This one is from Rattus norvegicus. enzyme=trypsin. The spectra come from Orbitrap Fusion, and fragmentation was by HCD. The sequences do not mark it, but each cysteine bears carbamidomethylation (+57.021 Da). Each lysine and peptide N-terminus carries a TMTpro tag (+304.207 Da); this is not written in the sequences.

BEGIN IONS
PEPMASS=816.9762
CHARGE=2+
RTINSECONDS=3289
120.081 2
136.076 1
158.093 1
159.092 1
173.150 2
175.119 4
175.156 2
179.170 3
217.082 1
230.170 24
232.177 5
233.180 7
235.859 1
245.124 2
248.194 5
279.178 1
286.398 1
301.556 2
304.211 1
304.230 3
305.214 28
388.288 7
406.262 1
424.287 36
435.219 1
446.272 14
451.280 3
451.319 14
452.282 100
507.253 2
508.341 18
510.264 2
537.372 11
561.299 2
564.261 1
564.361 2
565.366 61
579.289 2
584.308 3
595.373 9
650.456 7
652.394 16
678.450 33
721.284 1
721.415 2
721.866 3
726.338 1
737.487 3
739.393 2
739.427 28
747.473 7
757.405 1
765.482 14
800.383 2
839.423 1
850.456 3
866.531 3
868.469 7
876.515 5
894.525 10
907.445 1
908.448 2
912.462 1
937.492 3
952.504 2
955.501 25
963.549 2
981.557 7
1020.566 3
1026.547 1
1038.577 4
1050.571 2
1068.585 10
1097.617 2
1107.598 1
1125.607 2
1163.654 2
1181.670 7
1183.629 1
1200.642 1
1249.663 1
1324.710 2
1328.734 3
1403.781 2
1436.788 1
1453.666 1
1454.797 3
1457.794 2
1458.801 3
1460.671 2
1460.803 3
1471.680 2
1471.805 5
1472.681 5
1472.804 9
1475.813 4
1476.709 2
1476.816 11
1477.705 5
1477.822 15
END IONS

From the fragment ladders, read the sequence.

Precursor: m/z 816.9762; charge: 2+; neutral mass: 1631.938 Da.

Take water plus a proton (19.018) as the start and read the y series from the C-terminus:
y1 451.319: +432.301 = K(+304.21)
y2 508.341: +57.022 = G
y3 595.373: +87.032 = S
y4 652.394: +57.021 = G
y5 739.427: +87.033 = S
y6 868.469: +129.042 = E
y7 955.501: +87.032 = S
y8 1068.585: +113.084 = L/I
y9 1181.670: +113.085 = L/I
Going from the last y ion to the whole peptide (MH+): 451.28 = F with the terminal +304.21

The b ions, taken from the N-terminus, build up from a proton (1.007):
b1 452.282: +451.275 = F with the terminal +304.21
b2 565.366: +113.084 = L/I
b3 678.450: +113.084 = L/I
b4 765.482: +87.032 = S
b5 894.525: +129.043 = E
b6 981.557: +87.032 = S
b7 1038.577: +57.020 = G
b8 1125.607: +87.030 = S
Mass difference, last b ion to MH+ minus H2O: 489.33 = a gap that could be G + K(+304.21)

The peptide matched here is FLLSESGSGK; its mass is calculated as 1631.938 Da. The mass differences alone cannot distinguish L from I.

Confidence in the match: 99%
Annotation: y1 +K at 451.319 | y2 +G at 508.341 | y3 +S at 595.373 | y4 +G at 652.394 | y5 +S at 739.427 | y6 +E at 868.469 | y7 +S at 955.501 | y8 +L at 1068.585 | y9 +L at 1181.670 | b1 +F at 452.282 | b2 +L at 565.366 | b3 +L at 678.450 | b4 +S at 765.482 | b5 +E at 894.525 | b6 +S at 981.557 | b7 +G at 1038.577 | b8 +S at 1125.607 | y5-H2O at 721.415 | y6-H2O at 850.456 | y7-H2O at 937.492 | y8-H2O at 1050.571 | y9-H2O at 1163.654 | b4-H2O at 747.473 | b5-H2O at 876.515 | b6-H2O at 963.549 | b7-H2O at 1020.566 | b8-H2O at 1107.598 | a1 at 424.287 | a2 at 537.372 | a3 at 650.456 | a4 at 737.487 | a5 at 866.531 | a8 at 1097.617 | internal SE at 217.082 | F immonium at 120.081 | whole tag at 305.214